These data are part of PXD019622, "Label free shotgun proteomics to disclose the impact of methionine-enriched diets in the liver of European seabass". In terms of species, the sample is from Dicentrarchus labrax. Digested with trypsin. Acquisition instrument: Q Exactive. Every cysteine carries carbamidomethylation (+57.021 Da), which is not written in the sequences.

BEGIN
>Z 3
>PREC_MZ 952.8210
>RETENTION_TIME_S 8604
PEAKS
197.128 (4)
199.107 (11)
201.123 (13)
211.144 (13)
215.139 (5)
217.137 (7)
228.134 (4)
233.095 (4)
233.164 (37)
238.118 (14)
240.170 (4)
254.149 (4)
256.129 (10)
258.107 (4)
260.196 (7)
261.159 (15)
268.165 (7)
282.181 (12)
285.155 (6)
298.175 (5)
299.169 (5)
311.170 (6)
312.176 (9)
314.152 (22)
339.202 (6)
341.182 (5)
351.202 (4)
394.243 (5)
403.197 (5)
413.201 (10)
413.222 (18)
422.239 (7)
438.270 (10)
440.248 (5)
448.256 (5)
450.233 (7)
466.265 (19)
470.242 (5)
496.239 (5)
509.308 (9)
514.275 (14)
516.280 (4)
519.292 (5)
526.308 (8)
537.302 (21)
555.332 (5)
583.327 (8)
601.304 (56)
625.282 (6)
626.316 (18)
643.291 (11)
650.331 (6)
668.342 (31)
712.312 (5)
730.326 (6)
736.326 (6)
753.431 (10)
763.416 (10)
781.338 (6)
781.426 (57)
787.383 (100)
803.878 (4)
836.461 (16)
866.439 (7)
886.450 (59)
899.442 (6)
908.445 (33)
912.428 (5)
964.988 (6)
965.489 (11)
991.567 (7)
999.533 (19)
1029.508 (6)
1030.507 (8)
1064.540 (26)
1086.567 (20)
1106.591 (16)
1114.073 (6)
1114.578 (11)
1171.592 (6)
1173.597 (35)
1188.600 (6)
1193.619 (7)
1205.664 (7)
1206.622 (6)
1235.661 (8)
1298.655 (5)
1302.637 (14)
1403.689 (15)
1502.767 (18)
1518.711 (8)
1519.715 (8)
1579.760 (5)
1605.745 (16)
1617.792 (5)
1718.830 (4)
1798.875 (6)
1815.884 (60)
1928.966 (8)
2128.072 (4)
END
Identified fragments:
ion	m/z
y2 +HR	312.18
y3 +T	413.22
y4 +T	514.28
y5 +S	601.30
y6 +W	787.38
y7 +V	886.45
y8 +L	999.53
y9 +S	1086.57
y10 +S	1173.60
y11 +E	1302.64
y12 +T	1403.69
y13 +D	1518.71
y14 +S	1605.75
y15 +L	1718.83
y16 +P	1815.88
y16++	908.45
y17 +L	1928.97
y17++	964.99
y18++ +M	1030.51
y24++	1298.66
b2 +FL	261.16
b5 +PTG	516.28
y16-H2O++	899.44
a2	233.16
int. PT	199.11
int. LS	201.12
int. LP	211.14
int. PTG-H2O	238.12
int. PTG	256.13
int. GPI	268.17
int. PIA	282.18
int. PLS	298.18
int. GPIA	339.20
int. PLSD	413.20
int. PTGPI	466.27
int. PIAML	526.31
int. PTGPIA	537.30
int. PLSDTE	643.29
y17++ isotope	965.49
y13 isotope	1519.72
Possible identities:
1. FLPTGPIAMLPLSDTESSLVWSTTHR - 99%
PTMs: none | Calculated mass: 2855.4528 Da | Matched intensity: 59% | From protein: Ubiquinone biosynthesis monooxygenase COQ6, mitochondrial (COQ6, A0A8C4F4T4) | Observed mass: 2855.441 Da | Residues the ladder does not order: F1-L2, P3-G5, P6-A8, H25-R26